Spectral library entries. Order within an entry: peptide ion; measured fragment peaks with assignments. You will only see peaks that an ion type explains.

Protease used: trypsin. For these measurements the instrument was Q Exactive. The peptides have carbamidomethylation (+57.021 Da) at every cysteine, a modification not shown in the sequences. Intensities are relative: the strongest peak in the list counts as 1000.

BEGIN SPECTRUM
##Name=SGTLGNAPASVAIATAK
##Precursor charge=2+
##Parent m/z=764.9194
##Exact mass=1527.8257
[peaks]
[159.0755, 47] GT internal
[171.1129, 55] LG internal
[218.1143, 55] a3
[218.1514, 68] y2
[228.0980, 319] b3-18
[246.1084, 405] b3
[285.1550, 68] LGN internal
[341.1823, 91] b4-18
[390.2351, 265] y4
[398.2024, 133] b5-18
[426.2360, 135] PASVA internal
[503.3169, 90] y5
[513.2299, 108] b6-17
[539.3195, 78] PASVAI internal
[574.3575, 111] y6
[760.4609, 98] y8
[928.5432, 1000] y10
[999.5855, 87] y11
[1113.6365, 97] y12
[1170.6512, 345] y13
[1171.6556, 369] y13 M+1
END SPECTRUM
Match confidence: secure

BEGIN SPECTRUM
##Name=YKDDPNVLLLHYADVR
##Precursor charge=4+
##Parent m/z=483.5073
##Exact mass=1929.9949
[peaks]
[158.0923, 30] y1-17
[175.1194, 171] y1
[185.1648, 41] VL-28 internal
[212.1043, 56] PN internal
[213.1611, 47] VL internal
[251.1508, 42] LH internal
[274.1879, 1000] y2
[292.1666, 41] b2
[301.1285, 50] HY internal
[359.1560, 64] KDD internal
[364.2341, 69] LLH internal
[380.6908, 78] y6^2
[487.1961, 75] HYAD internal
[493.7757, 51] y8^2
[522.2205, 163] b4
[623.3122, 288] y5
[733.3180, 145] b6
[760.3789, 198] y6
[873.4642, 64] y7
END SPECTRUM
Match confidence: secure

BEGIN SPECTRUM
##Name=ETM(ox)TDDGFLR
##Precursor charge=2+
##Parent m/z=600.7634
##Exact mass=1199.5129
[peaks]
[158.0929, 53] y1-17
[173.0564, 24] DG internal
[175.1195, 419] y1
[203.1032, 138] a2
[205.0983, 22] GF internal
[213.0869, 194] b2-18
[221.0961, 31] TM(ox)-28 internal
[231.0800, 73] TM(ox)-18 internal
[231.0993, 32] b2
[249.0906, 117] TM(ox) internal
[271.1772, 76] y2-17
[288.2038, 287] y2
[314.1354, 27] b3-64
[320.1232, 30] DGF internal
[360.1228, 250] b3-18
[435.2716, 114] y3
[461.1718, 26] b4-18
[476.7154, 56] y8-18^2
[492.2939, 977] y4
[590.2987, 29] y5-17
[607.3211, 852] y5
[704.3357, 29] y6-18
[722.3478, 891] y6
[805.3866, 255] y7-18
[823.3958, 1000] y7
[906.4356, 189] y8-64
[952.4197, 26] y8-18
[970.4365, 101] y8
END SPECTRUM
Match confidence: secure